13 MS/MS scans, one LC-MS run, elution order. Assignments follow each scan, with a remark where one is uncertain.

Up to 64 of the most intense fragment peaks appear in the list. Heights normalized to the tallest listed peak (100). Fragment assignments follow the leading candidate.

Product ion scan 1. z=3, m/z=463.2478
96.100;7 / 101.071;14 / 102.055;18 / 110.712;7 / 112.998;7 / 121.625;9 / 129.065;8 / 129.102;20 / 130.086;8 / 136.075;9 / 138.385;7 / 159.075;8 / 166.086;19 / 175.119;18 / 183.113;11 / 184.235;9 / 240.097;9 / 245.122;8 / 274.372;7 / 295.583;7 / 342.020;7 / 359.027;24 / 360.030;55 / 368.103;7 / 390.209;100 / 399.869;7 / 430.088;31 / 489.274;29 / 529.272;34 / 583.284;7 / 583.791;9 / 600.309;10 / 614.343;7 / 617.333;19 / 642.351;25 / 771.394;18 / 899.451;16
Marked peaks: 101.071 = imm. Q, 102.055 = imm. E, 129.065 = AG internal, 159.075 = SA internal, 175.119 = y1+, 245.122 = y2-NH3+, 390.209 = y4+, 489.274 = y5+, 529.272 = b6+, 600.309 = y6-NH3+, 617.333 = y6+, 642.351 = b7+, 771.394 = b8+, 899.451 = b9+
Call: KGQSAGLEQVGASR
Match confidence: 90%
Could also be: n/a
Calculated mass: 1386.7215 Da
Share of listed intensity explained: 53%
Bond coverage: 6 of 13

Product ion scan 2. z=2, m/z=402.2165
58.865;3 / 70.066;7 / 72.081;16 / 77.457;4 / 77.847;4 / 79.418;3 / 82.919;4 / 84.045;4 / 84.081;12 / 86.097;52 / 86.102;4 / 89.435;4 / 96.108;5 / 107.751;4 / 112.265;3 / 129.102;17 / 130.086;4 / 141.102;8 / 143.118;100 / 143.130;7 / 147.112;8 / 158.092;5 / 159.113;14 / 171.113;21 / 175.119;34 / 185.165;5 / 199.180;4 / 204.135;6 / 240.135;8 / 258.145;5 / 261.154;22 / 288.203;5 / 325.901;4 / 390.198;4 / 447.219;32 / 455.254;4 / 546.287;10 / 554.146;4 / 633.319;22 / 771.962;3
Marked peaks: 72.081 = imm. V, 84.045 = imm. E-H2O, 84.081 = imm. K-NH3, 86.097 = imm. L/I, 129.102 = y1-H2O+, 130.086 = y1-NH3+, 143.118 = a2+, 147.112 = y1+, 171.113 = b2+, 204.135 = y2+, 240.135 = b3-H2O+, 258.145 = b3+, 261.154 = y3+, 390.198 = y4+, 447.219 = y5+, 546.287 = y6+, 633.319 = y7+
Call: GLSVGEGGK
Match confidence: 99%
Could also be: n/a
Calculated mass: 802.4185 Da
Share of listed intensity explained: 70%
Bond coverage: 7 of 8

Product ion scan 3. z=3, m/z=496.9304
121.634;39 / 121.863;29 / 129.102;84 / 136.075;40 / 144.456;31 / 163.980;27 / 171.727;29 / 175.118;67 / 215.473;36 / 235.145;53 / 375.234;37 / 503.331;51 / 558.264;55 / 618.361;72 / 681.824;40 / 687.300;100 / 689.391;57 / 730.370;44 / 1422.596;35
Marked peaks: 175.118 = y1+, 375.234 = y3+, 503.331 = y4+, 558.264 = b5+, 618.361 = y5+, 687.300 = b6+, 689.391 = y6+
Call: ARSDQELADKLSR
Match confidence: 99%
Could also be: n/a
Calculated mass: 1487.7692 Da
Share of listed intensity explained: 47%
Bond coverage: 7 of 12

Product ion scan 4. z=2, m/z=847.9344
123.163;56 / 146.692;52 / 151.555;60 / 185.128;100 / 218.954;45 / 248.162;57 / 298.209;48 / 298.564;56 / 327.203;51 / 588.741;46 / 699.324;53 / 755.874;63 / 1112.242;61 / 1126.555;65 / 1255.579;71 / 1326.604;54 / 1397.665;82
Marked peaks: 185.128 = b2+, 248.162 = y2+, 298.209 = b3+, 327.203 = AIAA internal, 699.324 = y12++, 755.874 = y13++, 1126.555 = y9+, 1255.579 = y10+, 1326.604 = y11+, 1397.665 = y12+
Call: LAIAAETDEDRYVTK
Match confidence: 90%
Could also be: n/a
Calculated mass: 1693.8523 Da
Share of listed intensity explained: 63%
Bond coverage: 6 of 14

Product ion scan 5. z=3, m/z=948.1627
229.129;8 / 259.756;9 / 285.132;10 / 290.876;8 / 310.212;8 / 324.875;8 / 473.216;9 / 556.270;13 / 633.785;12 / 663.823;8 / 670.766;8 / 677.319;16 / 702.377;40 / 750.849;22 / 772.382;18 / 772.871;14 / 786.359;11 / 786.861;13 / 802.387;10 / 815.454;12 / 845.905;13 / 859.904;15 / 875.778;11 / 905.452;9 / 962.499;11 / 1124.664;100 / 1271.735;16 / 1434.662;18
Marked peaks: 285.132 = HF internal, 310.212 = PLV internal, 556.270 = PSENK internal, 702.377 = y6+, 786.359 = b14++, 786.861 = b14++ 13C, 815.454 = y7+, 859.904 = b15++, 1124.664 = y10+, 1271.735 = y11+, 1434.662 = b13+
Call: AFPNHFKGDSVYAHFPLVIPSENKK
Match confidence: 60%
Could also be: n/a

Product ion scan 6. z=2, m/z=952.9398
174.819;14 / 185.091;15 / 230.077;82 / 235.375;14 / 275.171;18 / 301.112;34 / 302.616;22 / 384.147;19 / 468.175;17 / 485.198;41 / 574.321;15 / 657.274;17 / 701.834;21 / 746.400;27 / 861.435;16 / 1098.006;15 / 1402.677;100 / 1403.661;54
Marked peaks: 230.077 = b2+, 275.171 = y2+, 301.112 = b3+, 384.147 = b4-H2O+, 485.198 = b5-H2O+, 574.321 = y5+, 657.274 = PEDSLD internal, 701.834 = y13++, 746.400 = y7+, 861.435 = y8+, 1402.677 = y13+
Call: DNATTPEDSLDTAALDQK
Match confidence: 90%
Could also be: n/a
Calculated mass: 1903.8647 Da
Share of listed intensity explained: 72%
Bond coverage: 7 of 17

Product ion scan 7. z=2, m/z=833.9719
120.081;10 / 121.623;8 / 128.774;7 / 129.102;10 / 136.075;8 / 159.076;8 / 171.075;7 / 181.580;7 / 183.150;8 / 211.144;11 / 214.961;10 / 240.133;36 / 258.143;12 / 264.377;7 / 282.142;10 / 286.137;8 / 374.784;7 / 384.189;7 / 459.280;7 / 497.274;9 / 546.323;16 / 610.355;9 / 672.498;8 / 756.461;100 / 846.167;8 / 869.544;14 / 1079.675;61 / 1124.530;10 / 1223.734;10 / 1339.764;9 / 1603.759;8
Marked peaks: 129.102 = y1-H2O+, 159.076 = b2+, 183.150 = PI-CO internal, 211.144 = PI internal, 240.133 = b3-H2O+, 258.143 = b3+, 286.137 = VAD internal, 497.274 = PISAQ internal, 546.323 = y5+, 610.355 = PISAQL internal, 756.461 = y7+, 869.544 = y8+, 1079.675 = y10+, 1223.734 = y12+
Call: GTVADGSPIIPISAQLK
Match confidence: 90%
Could also be: n/a
Calculated mass: 1665.9301 Da
Share of listed intensity explained: 69%
Bond coverage: 7 of 16

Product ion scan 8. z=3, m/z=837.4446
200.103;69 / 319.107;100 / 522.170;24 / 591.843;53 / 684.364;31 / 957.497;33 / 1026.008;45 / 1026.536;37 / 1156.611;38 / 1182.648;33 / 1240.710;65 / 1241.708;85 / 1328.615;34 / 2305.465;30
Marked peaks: 200.103 = b2+, 591.843 = y10++, 957.497 = y16++, 1026.008 = b17++, 1182.648 = y10+, 1328.615 = b11+
Call: AQLFHQLNNFDPIRINELAEK
Match confidence: 60%
Could also be: n/a

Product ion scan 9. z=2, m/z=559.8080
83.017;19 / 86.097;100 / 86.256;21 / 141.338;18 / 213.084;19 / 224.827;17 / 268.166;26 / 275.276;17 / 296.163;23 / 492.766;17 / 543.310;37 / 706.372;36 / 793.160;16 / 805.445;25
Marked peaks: 86.097 = imm. L/I, 296.163 = b3-H2O+, 543.310 = y5+, 706.372 = y6+, 805.445 = y7+
Call: (ac)-ASIVYPDLAK
Match confidence: 90%
Could also be: n/a
Calculated mass: 1117.6019 Da
Share of listed intensity explained: 57%
Bond coverage: 3 of 9

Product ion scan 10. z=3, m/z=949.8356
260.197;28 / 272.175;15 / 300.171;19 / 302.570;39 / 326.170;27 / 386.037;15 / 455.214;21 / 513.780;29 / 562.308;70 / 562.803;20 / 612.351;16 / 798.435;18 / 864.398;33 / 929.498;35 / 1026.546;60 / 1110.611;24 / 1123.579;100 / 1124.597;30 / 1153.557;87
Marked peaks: 260.197 = y2+, 272.175 = a2+, 300.171 = b2+, 513.780 = y9++, 562.308 = y10++, 612.351 = b5+, 798.435 = b15++, 929.498 = y8+, 1026.546 = y9+, 1110.611 = b10+, 1123.579 = y10+
Call: LWQALGVDKVEGLADEPPPLTNEDIK
Match confidence: 90%
Could also be: n/a
Calculated mass: 2846.4702 Da
Share of listed intensity explained: 60%
Bond coverage: 8 of 25

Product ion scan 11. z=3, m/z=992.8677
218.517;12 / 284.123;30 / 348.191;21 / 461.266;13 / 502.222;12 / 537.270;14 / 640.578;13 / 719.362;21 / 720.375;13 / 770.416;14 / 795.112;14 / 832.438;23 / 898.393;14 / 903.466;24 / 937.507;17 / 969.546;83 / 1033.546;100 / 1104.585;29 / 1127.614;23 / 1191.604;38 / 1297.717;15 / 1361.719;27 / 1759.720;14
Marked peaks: 348.191 = b3+, 719.362 = b6+, 832.438 = b7+, 903.466 = b8+, 937.507 = y16++, 969.546 = y8-CH4SO+, 1033.546 = y8+, 1104.585 = y9+, 1127.614 = y10-CH4SO+, 1191.604 = y10+, 1297.717 = y12-CH4SO+, 1361.719 = y12+
Call: ALYLEELALSKQQQGLSAPTTLM(ox)WLR
Match confidence: 90%
Could also be: n/a
Calculated mass: 2975.5790 Da
Share of listed intensity explained: 72%
Bond coverage: 9 of 25

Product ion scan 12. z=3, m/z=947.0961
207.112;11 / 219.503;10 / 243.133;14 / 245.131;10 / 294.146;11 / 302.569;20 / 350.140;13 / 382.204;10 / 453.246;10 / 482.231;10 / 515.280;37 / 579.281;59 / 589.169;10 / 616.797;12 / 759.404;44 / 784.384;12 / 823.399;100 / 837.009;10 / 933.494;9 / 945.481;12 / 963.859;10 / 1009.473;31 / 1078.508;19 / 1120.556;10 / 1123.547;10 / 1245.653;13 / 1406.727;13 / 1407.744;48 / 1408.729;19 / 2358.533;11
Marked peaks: 294.146 = y2+, 453.246 = b6+, 482.231 = y4+, 515.280 = y5-CH4SO+, 579.281 = y5+, 759.404 = y7-CH4SO+, 823.399 = y7+, 945.481 = y8-CH4SO+, 1009.473 = y8+, 1078.508 = b11+
Call: IAGPGGISMYMTADQSSYWPFPSTM(ox)K
Match confidence: 90%
Could also be: n/a
Calculated mass: 2838.2703 Da
Share of listed intensity explained: 55%
Bond coverage: 7 of 25

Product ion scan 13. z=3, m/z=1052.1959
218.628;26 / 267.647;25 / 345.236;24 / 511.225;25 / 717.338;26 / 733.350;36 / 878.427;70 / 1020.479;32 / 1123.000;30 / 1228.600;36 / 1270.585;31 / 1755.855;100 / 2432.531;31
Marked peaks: 733.350 = y6+, 878.427 = y15++, 1020.479 = y9+, 1228.600 = y21++, 1270.585 = y11+, 1755.855 = y15+
Call: ELNTQIVIDEMIPLFQHLATDEQDSVR
Match confidence: 60%
Could also be: n/a

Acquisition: The sample analysed here came from Aspergillus brasiliensis CBS 101740. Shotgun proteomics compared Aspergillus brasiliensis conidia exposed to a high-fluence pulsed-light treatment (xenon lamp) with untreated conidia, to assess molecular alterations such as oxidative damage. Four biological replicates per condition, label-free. Experimental condition: strain: CBS 101740; material: conidia; treatment: untreated control; dose: 0 J/cm2. Enzyme used for proteolysis: trypsin. Instrument of acquisition: Q Exactive HF.